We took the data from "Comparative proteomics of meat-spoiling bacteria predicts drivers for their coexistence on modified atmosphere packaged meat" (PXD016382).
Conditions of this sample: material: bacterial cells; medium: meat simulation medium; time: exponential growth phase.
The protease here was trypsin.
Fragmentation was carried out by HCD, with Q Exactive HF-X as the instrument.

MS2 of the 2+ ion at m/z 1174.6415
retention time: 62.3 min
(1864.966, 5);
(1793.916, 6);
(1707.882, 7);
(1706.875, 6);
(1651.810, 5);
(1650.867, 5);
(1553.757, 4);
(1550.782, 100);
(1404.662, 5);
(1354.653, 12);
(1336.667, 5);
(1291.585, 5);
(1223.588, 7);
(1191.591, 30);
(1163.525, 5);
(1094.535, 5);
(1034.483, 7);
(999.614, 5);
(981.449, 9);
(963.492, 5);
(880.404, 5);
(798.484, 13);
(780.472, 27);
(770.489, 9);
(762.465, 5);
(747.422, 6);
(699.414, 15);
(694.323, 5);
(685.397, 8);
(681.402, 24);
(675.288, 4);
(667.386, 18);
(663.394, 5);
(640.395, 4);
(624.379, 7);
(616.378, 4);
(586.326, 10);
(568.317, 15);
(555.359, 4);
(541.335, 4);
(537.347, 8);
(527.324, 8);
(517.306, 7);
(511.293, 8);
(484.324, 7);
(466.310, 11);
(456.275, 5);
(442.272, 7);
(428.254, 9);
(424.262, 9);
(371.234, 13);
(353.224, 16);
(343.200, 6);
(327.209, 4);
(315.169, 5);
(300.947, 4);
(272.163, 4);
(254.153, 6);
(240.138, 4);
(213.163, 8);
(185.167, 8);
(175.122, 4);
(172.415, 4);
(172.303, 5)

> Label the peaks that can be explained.
1550.782: y13
1191.591: y10
780.472: b9-18
681.402: b8-18
353.224: b4-18
699.414: b8
798.484: b9
371.234: b4
1354.653: y11
466.310: b5-18
770.489: a9
537.347: b6-18
213.163: b2
185.167: a2
517.306: y4
1707.882: y15 M+1
624.379: b7-18
484.324: b5
254.153: GVP internal
1793.916: y16
343.200: GTIA internal
747.422: y6
1706.875: y15
1094.535: y9
963.492: y8
315.169: ASGV internal
272.163: GTI internal
616.378: y5
555.359: b6

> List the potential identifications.
LVGTIASGVPVYPMSEMVEQLK
Reliability: 0.90

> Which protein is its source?
Redox-sensing transcriptional repressor Rex (rex, A0AAW9JT97, Carnobacterium maltaromaticum), residues 121 to 142.

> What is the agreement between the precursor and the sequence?
Theoretical m/z 1174.6156; mass error +22.0 ppm.

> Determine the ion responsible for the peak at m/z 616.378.
Peak at m/z 616.378, assigned y5: the last 5 residues (VEQLK), charge 1+.

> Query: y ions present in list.
y4, y5, y6, y8, y9, y10, y11, y13, y15 and y16.